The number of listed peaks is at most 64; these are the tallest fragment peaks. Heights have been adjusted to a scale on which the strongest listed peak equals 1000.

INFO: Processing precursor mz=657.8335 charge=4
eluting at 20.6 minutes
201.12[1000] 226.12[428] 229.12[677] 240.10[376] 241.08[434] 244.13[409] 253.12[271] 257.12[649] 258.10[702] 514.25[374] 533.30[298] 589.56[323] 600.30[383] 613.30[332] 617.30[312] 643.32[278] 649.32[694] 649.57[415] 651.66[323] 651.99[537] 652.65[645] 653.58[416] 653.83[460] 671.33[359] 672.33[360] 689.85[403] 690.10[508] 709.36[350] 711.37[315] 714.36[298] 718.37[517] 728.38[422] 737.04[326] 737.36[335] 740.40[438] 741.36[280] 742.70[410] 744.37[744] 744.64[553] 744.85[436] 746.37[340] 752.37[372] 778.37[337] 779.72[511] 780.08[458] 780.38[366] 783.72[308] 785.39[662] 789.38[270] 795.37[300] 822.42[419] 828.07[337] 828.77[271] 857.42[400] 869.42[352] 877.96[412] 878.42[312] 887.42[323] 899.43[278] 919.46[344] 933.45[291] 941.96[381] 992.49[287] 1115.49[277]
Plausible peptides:
#1 VEDKQAGEEEKVLKEKEQQQQQ	good, 90%
Molecular formula: C109H182N32O43; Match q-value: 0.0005; Protein: ATP-binding cassette sub-family F member 1 (ABCF1, Q8NE71); Neutral mass: 2627.305 Da
Marked peaks:
* 229.12 = b2
* 600.30 = b5
* 671.33 = b6
* 857.42 = b8
* 1115.49 = b10
* 728.38 = b13++
* 742.70 = b19+++
* 785.39 = b20+++
* 828.07 = b21+++
* 257.12 = y2-H2O
* 258.10 = y2-NH3
* 899.43 = y7-NH3
* 514.25 = y8-H2O++
* 877.96 = y14-NH3++
* 941.96 = y15-H2O++
* 613.30 = b11-H2O++
* 201.12 = a2
* 653.58 = precursor-NH3++++

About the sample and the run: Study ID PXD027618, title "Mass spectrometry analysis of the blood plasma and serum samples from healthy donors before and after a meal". The sample was sourced from Homo sapiens. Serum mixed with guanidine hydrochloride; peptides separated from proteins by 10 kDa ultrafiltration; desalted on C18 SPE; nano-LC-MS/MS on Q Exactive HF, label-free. Conditions of this sample: material: blood serum; clinical group: healthy; extract: endogenous peptides (below 10 kDa ultrafiltrate, C18 desalted). Undigested sample; no protease applied. Spectra were acquired on Q Exactive HF.